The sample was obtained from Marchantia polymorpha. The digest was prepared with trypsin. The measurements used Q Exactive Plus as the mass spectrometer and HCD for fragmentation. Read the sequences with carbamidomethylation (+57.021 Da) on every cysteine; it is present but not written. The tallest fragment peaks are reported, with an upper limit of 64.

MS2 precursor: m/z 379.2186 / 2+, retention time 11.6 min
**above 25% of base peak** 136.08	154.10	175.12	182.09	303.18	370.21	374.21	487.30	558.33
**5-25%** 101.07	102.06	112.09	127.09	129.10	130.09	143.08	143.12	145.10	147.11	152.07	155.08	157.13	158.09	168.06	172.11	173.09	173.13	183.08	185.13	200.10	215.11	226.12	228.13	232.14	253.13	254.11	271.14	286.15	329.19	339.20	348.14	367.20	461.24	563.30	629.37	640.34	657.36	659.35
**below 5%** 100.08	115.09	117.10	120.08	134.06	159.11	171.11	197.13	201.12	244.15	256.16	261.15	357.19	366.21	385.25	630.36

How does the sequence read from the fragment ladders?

Neutral precursor mass: 756.423 Da, from m/z 379.2186 at charge 2+.

y ladder as read from the C-terminus, with water plus a proton (19.018) as the base:
y1 175.12: +156.10 = R
y2 232.14: +57.02 = G
y3 303.18: +71.04 = A
y4 374.21: +71.03 = A
y5 487.30: +113.09 = L/I
y6 558.33: +71.03 = A
y7 629.37: +71.04 = A
Delta mass, final y ion to intact peptide (MH+): 128.06 = Q

Reading the b ions from the N-terminus, with a proton (1.007) as the start:
b2 200.10: +199.09 = a gap that could be A + Q
b3 271.14: +71.04 = A

Peptide match QAALAAGR; calc. mass 756.424 Da. The ladders do not distinguish L from I.

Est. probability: 99%
Ions assigned: a1 at 101.07, imm(R-NH3) at 112.09, internal AA-CO at 115.09, internal AA at 143.08, internal AL-CO at 157.13, y1-NH3 at 158.09, a2 at 172.11, y1 at 175.12, b2-H2O at 182.09, b2-NH3 at 183.08, internal AL at 185.13, b2 at 200.10, y2-NH3 at 215.11, y2 at 232.14, y5 2+ at 244.15, b3-H2O at 253.13, b3-NH3 at 254.11, internal AAL at 256.16, b3 at 271.14, y3-NH3 at 286.15, y3 at 303.18, y4-NH3 at 357.19, b4-H2O at 366.21, b4-NH3 at 367.20, prec-H2O 2+ at 370.21, y4 at 374.21, y5 at 487.30, y6 at 558.33, y7 at 629.37